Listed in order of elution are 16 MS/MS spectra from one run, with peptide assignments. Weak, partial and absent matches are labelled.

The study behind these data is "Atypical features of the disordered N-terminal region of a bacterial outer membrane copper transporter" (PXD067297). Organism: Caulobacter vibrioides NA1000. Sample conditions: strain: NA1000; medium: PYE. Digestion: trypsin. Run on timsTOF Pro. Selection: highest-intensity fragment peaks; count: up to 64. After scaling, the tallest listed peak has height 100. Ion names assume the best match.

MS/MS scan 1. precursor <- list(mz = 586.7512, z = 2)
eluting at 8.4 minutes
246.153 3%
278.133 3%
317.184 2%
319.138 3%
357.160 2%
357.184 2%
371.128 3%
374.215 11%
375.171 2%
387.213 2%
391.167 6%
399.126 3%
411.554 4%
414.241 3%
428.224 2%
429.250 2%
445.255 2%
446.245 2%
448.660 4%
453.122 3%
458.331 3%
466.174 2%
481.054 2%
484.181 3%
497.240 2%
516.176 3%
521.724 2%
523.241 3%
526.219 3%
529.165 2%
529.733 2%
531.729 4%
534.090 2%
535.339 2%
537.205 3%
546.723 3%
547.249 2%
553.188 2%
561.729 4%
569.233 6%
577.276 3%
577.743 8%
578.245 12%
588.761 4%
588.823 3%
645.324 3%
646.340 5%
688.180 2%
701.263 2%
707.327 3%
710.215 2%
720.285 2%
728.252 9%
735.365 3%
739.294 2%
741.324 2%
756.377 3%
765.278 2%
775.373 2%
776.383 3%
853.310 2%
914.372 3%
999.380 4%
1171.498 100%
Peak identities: y2 = 246.15 | y3 = 374.22 | y4 = 445.26 | b3 = 375.17 | b6 = 728.25 | y3-NH3 = 357.18 | y4-NH3 = 428.22 | b3-H2O = 357.16 | p-H2O 2+ = 577.74 | p-NH3 2+ = 578.25
What it could be:
1) MKDEAEAQAR, carrying an aluminium ion in place of three protons (+23.958 Da) at an undetermined site (40%)
2) other (60%)

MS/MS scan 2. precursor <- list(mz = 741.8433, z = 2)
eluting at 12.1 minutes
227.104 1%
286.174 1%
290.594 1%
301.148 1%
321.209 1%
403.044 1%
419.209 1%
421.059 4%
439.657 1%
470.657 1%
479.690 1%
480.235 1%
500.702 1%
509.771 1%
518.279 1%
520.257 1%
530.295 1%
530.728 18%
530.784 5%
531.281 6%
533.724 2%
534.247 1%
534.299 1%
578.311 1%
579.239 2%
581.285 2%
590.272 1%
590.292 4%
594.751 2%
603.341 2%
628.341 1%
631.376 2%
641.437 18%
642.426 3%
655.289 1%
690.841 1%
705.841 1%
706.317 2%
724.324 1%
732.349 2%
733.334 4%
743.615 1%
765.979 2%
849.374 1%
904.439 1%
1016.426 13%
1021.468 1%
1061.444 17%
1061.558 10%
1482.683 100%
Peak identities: nothing assigned
What it could be: not identified

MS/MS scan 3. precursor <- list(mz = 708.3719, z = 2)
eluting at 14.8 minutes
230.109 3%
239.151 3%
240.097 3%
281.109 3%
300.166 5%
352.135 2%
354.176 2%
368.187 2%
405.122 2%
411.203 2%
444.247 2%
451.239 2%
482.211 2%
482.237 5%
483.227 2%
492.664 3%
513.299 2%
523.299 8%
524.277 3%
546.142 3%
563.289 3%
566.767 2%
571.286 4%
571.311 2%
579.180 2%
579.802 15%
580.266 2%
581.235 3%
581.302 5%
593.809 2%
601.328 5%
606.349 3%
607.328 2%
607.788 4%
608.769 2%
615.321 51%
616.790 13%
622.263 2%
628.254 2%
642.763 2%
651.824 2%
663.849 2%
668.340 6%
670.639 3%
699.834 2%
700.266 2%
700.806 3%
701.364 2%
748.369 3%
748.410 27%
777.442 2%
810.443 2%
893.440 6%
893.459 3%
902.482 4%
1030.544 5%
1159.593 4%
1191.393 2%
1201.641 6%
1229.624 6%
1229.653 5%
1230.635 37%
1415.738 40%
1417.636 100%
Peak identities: y6 = 571.29 | y7 = 668.34 | y9 = 893.44 | b5 = 523.30 | b7 = 748.41 | b9 = 902.48 | b10 = 1030.54 | b11 2+ = 579.80 | b12 = 1229.62 | b12 2+ = 615.32 | b13 2+ = 663.85 | a12 = 1201.64 | p = 1415.74 | internal-PGQQA = 482.24
What it could be:
1) RPAPTPQPGQQAPA (98%)

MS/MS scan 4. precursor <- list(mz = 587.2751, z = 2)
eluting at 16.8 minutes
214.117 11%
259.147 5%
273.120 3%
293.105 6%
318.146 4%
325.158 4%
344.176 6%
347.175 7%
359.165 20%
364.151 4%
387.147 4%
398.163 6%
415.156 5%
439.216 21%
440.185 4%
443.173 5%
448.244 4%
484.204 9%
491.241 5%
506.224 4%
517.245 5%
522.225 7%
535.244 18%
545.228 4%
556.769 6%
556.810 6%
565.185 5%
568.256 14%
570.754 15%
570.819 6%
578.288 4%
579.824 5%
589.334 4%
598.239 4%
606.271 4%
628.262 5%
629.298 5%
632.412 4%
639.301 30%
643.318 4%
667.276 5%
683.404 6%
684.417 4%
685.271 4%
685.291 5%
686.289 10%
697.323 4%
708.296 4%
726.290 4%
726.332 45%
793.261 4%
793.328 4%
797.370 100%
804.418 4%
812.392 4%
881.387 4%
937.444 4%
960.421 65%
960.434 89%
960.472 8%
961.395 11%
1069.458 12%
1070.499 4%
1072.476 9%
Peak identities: y3 = 439.22 | y4 = 568.26 | y5 = 639.30 | y6 = 726.33 | y7 = 797.37 | y8 = 960.43 | b2 = 214.12 | b5 = 535.24 | b3-H2O = 359.17 | b5-H2O = 517.25 | internal-AEY = 364.15
What it could be:
1) NVYASAEYEK (99%)

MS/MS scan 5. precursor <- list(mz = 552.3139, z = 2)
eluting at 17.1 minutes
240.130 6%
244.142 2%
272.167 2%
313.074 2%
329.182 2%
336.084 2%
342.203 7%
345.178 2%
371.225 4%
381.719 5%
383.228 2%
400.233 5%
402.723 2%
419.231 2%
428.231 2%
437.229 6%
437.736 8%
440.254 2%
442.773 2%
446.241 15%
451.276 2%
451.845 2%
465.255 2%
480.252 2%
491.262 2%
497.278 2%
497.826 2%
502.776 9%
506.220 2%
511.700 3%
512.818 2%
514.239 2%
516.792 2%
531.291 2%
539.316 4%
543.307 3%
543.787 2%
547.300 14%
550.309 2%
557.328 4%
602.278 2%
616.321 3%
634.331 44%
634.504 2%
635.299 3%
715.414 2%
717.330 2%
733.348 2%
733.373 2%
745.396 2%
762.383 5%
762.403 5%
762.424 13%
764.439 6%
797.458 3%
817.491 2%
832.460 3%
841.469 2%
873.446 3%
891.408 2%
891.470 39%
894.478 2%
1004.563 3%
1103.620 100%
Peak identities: y2 = 272.17 | y4 = 400.23 | y5 = 547.30 | y6 = 634.33 | y7 = 762.42 | y7 2+ = 381.72 | y8 = 891.47 | y8 2+ = 446.24 | y9 = 1004.56 | y9 2+ = 502.78 | b3 = 342.20 | b5 = 557.33 | b8 = 832.46 | b9 2+ = 465.26 | y6-H2O = 616.32 | y7-NH3 = 745.40 | y8-H2O = 873.45 | y8-H2O 2+ = 437.23 | b5-H2O = 539.32 | p-H2O 2+ = 543.31 | p = 1103.62 | internal-EKS = 345.18
What it could be:
1) VIEKSFGAPR (99%)

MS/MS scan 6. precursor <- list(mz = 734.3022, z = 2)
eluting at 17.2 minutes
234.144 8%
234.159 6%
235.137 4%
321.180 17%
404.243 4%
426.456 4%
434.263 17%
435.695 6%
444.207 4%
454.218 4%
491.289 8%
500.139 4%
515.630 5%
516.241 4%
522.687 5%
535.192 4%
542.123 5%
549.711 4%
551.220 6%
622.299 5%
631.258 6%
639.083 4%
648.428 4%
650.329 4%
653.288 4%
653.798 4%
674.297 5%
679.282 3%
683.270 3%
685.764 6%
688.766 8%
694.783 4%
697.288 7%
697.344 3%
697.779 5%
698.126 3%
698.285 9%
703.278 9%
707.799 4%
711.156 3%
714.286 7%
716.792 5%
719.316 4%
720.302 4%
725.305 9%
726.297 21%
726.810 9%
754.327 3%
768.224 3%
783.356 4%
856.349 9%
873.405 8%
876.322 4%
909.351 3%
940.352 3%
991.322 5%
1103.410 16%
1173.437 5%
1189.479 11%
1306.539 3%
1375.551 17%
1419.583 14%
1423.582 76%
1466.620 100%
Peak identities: y2 = 234.14 | y3 = 321.18 | y4 = 434.26 | y6 = 650.33 | y10-H2O = 1173.44 | p-H2O 2+ = 725.31
What it could be:
1) YIC[Carbamidomethyl]DNQDTISSK plus an aluminium ion in place of three protons (+23.958 Da), site not determined (40%)
2) other (60%)

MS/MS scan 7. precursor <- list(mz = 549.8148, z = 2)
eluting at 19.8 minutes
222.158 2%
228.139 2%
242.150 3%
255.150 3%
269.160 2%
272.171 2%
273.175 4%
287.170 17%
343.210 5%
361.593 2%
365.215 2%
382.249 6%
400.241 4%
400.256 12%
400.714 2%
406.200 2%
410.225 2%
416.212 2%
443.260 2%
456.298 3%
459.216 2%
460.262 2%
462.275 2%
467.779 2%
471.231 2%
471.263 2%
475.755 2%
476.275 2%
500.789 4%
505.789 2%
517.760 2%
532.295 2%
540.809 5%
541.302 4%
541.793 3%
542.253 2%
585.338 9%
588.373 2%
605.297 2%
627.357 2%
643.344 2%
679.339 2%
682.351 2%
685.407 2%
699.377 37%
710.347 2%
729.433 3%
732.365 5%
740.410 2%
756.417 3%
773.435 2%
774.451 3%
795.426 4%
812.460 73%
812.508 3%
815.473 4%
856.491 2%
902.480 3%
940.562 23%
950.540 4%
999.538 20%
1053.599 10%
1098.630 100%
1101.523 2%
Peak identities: y2 = 272.17 | y3 = 343.21 | y4 = 456.30 | y5 = 585.34 | y6 = 699.38 | y7 = 812.46 | b2 = 287.17 | b3 = 400.26 | b5 = 643.34 | b6 = 756.42 | y2-NH3 = 255.15 | y6-NH3 = 682.35 | y7-NH3 = 795.43 | b2-H2O = 269.16 | b3-H2O = 382.25 | p-H2O 2+ = 540.81 | p-NH3 2+ = 541.30 | p = 1098.63
What it could be:
1) TK[Carbamidomethyl]LNELAPR (60%)
2) [Carbamidomethyl]-TKLNELAPR (25%)
3) other (15%)
The doubt is over which residue is modified.

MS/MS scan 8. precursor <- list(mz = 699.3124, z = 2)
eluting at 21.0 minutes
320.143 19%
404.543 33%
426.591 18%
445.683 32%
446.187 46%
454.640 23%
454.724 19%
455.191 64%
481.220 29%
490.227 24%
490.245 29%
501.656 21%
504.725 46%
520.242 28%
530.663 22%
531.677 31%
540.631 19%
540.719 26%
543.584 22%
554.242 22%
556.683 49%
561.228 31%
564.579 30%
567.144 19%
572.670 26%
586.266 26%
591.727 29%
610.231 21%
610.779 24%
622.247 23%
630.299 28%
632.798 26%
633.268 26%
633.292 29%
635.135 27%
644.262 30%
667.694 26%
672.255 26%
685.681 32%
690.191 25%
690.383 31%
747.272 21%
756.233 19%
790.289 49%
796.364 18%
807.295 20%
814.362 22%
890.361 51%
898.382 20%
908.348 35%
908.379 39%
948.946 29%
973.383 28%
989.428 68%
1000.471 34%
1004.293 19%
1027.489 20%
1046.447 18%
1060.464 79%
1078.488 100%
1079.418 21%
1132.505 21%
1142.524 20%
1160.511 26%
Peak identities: y3 = 320.14 | y5 = 490.25 | b5 = 622.25 | b8 = 908.38 | b10 = 1078.49 | b7-NH3 = 790.29 | b8-H2O = 890.36 | b9-H2O = 989.43 | b10-H2O = 1060.46 | b11-NH3 = 1160.51
What it could be:
1) TYNNEANTVAVSD (40%)
2) other (60%)

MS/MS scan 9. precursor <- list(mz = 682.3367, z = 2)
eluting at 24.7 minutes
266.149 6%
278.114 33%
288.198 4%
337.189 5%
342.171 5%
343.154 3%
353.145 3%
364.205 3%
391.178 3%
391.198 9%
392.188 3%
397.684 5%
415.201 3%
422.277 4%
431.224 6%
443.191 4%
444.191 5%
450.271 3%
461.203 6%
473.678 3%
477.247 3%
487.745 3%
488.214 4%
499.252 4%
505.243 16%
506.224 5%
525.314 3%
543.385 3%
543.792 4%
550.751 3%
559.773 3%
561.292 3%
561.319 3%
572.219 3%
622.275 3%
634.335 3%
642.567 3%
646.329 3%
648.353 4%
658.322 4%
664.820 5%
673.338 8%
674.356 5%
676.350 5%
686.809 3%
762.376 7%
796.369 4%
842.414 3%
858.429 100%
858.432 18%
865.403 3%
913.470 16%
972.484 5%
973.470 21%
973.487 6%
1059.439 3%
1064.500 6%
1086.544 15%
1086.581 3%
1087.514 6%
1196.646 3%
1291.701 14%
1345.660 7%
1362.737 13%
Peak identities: y2 = 288.20 | y6 = 674.36 | y8 = 858.43 | y9 = 973.47 | y10 = 1086.54 | b2 = 278.11 | b3 = 391.20 | b4 = 506.22 | b4-H2O = 488.21 | b10-NH3 = 1059.44 | p-H2O 2+ = 673.34
What it could be:
1) YNIN[Deamidated]PSNTGNLR (55%)
2) other (45%)

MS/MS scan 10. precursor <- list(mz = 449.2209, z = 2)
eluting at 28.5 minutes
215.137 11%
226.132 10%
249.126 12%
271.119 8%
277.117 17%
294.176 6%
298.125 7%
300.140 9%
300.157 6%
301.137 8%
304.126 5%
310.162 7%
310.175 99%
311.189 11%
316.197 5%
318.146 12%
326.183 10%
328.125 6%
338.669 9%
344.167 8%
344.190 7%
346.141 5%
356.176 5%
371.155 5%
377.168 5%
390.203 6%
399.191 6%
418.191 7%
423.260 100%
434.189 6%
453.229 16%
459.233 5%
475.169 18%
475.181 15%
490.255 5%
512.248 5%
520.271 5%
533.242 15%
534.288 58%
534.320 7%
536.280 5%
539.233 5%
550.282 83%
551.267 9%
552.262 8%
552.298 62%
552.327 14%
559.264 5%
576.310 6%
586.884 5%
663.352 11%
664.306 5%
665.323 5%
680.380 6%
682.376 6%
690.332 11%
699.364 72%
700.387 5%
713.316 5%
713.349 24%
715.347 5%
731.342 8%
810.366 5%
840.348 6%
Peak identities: y2 = 310.18 | y3 = 423.26 | y4 = 552.30 | y5 = 699.36 | b3 = 346.14 | b4 = 475.18 | y4-H2O = 534.29 | b3-H2O = 328.13 | a3 = 318.15 | internal-FE = 277.12 | internal-FEL = 390.20
What it could be:
1) ES[Dehydrated]FELYK (45%)
2) E[Dehydrated]SFELYK (40%)
The doubt is over which residue is modified.

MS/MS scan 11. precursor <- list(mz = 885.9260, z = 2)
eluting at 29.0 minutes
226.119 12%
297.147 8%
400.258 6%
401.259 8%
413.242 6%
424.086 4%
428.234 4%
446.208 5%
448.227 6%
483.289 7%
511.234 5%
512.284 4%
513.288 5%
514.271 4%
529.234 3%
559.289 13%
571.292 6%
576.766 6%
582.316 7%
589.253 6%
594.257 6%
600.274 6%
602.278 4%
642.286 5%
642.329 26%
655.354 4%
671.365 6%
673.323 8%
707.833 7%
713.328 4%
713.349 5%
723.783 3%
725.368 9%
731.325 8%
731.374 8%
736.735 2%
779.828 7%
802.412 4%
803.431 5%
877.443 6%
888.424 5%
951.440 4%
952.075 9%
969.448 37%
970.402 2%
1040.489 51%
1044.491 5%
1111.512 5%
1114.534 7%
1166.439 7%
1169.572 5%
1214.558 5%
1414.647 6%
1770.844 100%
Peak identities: y9 = 969.45 | y10 = 1040.49 | y11 = 1111.51 | y14 = 1414.65 | y14 2+ = 707.83 | b6 = 559.29 | b8 = 731.37 | b9 = 802.41 | y9-H2O = 951.44 | b3-H2O = 226.12 | b7-H2O = 642.33 | p = 1770.84 | internal-PAAHA = 448.23
What it could be:
1) ATALAMTAAPAAHAMDEK (85%)
2) other (15%)

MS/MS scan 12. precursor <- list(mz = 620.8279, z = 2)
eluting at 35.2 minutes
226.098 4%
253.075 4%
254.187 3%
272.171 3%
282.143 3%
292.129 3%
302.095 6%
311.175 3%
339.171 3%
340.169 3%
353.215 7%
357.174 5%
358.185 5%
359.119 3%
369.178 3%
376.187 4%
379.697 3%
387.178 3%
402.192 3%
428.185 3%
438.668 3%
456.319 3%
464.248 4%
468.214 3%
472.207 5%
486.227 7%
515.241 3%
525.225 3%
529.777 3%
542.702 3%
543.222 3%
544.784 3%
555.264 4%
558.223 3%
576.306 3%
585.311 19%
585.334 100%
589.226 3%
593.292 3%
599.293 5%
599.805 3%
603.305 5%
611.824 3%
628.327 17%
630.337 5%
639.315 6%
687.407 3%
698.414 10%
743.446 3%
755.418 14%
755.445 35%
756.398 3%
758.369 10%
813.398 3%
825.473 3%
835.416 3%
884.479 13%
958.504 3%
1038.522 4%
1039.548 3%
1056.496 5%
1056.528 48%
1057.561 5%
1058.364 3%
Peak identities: y5 = 585.33 | y6 = 698.41 | y7 = 755.45 | y8 = 884.48 | y10 = 1056.53 | y11 2+ = 585.31 | b4 = 357.17 | b5 = 486.23 | y10-H2O = 1038.52 | y11-H2O 2+ = 576.31 | b4-H2O = 339.17 | b5-H2O = 468.21 | b6-H2O = 525.23 | p-H2O 2+ = 611.82 | internal-GDE = 302.10 | internal-GDEG = 359.12
What it could be:
1) ALGDEGIPELAR (99%)

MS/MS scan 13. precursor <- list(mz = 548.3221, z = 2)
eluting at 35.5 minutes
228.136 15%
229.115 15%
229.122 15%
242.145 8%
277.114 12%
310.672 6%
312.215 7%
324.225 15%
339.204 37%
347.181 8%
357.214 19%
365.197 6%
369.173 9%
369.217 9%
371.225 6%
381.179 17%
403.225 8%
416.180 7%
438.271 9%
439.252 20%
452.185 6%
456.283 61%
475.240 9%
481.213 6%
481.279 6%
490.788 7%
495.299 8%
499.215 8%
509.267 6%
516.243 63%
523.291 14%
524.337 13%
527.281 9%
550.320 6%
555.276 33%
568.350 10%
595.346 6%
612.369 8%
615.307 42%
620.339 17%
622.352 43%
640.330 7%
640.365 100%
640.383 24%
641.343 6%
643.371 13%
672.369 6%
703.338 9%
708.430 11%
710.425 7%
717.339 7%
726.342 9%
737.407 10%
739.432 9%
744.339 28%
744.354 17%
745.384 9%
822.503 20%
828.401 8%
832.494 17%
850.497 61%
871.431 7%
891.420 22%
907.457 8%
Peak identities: y4 = 456.28 | y7 = 739.43 | b3 = 357.21 | b6 = 640.37 | b7 = 737.41 | b7 2+ = 369.22 | b8 = 850.50 | y2-H2O = 228.14 | y2-NH3 = 229.12 | y4-H2O = 438.27 | y4-NH3 = 439.25 | b3-H2O = 339.20 | b5-H2O = 523.29 | b6-H2O = 622.35 | b8-H2O = 832.49 | b9-NH3 2+ = 481.28 | a6 = 612.37 | a8 = 822.50
What it could be:
1) LKDPSVPIQV (60%)
2) other (40%)

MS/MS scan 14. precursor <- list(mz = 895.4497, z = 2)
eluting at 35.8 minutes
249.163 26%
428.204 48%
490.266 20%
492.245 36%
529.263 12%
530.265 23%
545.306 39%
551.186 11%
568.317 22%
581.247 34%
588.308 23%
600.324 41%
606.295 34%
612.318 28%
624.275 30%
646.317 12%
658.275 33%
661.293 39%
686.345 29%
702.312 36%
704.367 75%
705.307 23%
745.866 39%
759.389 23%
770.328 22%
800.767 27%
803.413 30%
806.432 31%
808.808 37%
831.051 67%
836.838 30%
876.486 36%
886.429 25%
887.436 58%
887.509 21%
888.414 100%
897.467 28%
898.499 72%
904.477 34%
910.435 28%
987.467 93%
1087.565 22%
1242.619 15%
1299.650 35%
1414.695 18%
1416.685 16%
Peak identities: y5 = 545.31 | y8 = 886.43 | y9 = 987.47 | y12 = 1242.62 | y13 = 1299.65 | y14 = 1414.70 | b7 = 704.37 | b9 = 904.48 | b5-H2O = 530.27 | b7-H2O = 686.35 | a2 = 249.16 | a9 = 876.49
What it could be:
1) LYVDGGVVTPEN[Deamidated]GEALR (85%)
2) other (15%)

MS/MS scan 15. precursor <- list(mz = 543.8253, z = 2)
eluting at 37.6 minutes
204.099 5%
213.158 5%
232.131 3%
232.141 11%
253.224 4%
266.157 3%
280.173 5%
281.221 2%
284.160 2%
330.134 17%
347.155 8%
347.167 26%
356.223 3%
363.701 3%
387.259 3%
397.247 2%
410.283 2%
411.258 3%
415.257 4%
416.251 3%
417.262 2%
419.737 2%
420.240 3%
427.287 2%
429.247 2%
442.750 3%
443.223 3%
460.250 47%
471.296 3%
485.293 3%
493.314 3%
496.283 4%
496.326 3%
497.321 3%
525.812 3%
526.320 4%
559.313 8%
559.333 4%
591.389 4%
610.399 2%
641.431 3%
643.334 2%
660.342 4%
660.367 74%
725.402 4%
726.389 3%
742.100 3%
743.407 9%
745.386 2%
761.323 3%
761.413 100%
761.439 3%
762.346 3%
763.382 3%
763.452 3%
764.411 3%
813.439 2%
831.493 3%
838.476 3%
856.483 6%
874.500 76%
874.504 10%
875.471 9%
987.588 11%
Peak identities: y2 = 232.14 | y3 = 347.17 | y4 = 460.25 | y5 = 559.31 | y6 = 660.37 | y7 = 761.41 | y8 = 874.50 | y9 = 987.59 | b2 = 213.16 | b4 = 427.29 | y4-NH3 = 443.22 | y6-NH3 = 643.33 | y7-H2O = 743.41 | y8-H2O = 856.48 | y9-H2O 2+ = 485.29 | internal-ITTV = 415.26
What it could be:
1) VLITTVLN[Deamidated]GR (98%)

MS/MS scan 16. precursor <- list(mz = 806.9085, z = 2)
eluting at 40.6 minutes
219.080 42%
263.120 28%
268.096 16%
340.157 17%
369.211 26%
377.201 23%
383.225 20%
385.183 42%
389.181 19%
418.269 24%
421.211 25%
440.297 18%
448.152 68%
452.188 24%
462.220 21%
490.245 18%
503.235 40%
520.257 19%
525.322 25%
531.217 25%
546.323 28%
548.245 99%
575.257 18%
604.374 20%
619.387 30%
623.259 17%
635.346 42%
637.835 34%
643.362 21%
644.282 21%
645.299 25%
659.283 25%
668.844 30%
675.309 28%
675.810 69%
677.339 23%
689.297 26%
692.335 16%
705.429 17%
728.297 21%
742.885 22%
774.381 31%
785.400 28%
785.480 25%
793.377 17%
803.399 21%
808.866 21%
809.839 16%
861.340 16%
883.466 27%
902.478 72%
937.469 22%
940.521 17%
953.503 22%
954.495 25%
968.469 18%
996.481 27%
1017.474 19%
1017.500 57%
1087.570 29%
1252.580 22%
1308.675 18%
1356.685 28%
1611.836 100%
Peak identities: y4 = 418.27 | y5 = 546.32 | y11 = 1356.69 | y12 2+ = 742.89 | b3 = 385.18 | b4 = 548.25 | b10 = 1252.58 | b4-NH3 = 531.22
What it could be:
1) [Carbamidomethyl]-AQQYIFQMQGLTK (90%)